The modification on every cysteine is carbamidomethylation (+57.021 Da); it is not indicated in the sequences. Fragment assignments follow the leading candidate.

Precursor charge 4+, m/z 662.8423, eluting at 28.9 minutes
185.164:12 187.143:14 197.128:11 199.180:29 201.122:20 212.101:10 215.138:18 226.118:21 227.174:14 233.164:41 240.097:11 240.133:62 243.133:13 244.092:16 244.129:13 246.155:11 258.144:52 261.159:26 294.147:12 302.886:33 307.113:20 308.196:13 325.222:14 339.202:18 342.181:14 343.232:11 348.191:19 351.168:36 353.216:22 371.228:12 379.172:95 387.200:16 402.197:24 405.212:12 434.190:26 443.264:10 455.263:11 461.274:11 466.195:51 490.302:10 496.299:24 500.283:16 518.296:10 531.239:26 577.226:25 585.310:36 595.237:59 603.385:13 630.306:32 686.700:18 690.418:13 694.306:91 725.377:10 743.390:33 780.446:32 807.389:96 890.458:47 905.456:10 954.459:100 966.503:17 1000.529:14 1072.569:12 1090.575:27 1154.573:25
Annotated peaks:
y2: 246.155
y4: 496.299
y7: 780.446
b2: 244.129
y19-H2O 2+: 1072.569
b2-H2O: 226.118
b3-H2O: 339.202
b17-NH3 2+: 954.459
Peptide: DKLEYFEERPFAAASIGQVHLAR with an M+1 precursor (speculative, 15%); alternatively DKLEYFEER[+0.9840]PFAAASIGQVHLAR (speculative, 10%); alternatively DKLEYFEERPFAAASIGQ[+0.9840]VHLAR (speculative, 5%)
Precursor neutral mass: 2647.340 Da (M+1 peak)

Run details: The sample originates from Mus musculus. The sample: genotype: wild type; treatment: anti-MCCA antibody pull-down. Proteins were proteolysed with trypsin. The instrument was Q Exactive, and the fragmentation method was HCD.